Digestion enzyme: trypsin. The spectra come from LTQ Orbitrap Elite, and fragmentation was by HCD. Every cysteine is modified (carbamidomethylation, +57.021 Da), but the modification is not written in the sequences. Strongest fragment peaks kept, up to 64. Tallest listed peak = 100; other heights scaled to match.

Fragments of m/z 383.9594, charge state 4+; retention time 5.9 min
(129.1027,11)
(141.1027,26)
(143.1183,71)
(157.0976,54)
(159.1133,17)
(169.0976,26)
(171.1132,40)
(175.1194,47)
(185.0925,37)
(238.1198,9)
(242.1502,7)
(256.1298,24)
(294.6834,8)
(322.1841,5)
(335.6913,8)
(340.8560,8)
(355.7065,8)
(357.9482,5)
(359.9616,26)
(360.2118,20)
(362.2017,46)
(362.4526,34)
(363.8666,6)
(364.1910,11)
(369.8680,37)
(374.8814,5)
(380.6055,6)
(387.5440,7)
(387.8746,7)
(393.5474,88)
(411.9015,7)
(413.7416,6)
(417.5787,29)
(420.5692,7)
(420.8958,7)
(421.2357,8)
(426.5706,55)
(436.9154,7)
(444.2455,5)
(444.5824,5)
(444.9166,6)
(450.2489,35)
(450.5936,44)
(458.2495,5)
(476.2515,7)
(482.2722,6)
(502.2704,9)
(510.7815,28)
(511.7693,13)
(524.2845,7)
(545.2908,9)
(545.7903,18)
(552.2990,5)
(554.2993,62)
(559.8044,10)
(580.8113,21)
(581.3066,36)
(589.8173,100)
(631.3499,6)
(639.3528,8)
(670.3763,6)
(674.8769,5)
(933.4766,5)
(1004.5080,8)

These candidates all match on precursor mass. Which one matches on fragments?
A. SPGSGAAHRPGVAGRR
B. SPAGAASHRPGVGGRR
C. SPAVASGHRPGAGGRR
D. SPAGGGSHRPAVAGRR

SPAVASGHRPGAGGRR, option C.

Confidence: 99%
Fragment assignments:
internal PA-CO 141.1027
internal AV-CO 143.1183
a2 157.0976
internal PA 169.0976
internal AV 171.1132
y1 175.1194
b2 185.0925
b3-H2O 238.1198
internal AVA 242.1502
b3 256.1298
y7^2 335.6913
y10^3 340.8560
y15^4 362.2017
y15^4 iso1 362.4526
y11^3 369.8680
y12^3 393.5474
y8^2 413.7416
y13^3 426.5706
y14^3 450.2489
y9^2 482.2722
y10-NH3^2 502.2704
y10^2 510.7815
y11-H2O^2 545.2908
y11-NH3^2 545.7903
y11^2 554.2993
y12-H2O^2 580.8113
y12-NH3^2 581.3066
y12^2 589.8173
y13^2 639.3528
y7 670.3763
y14^2 674.8769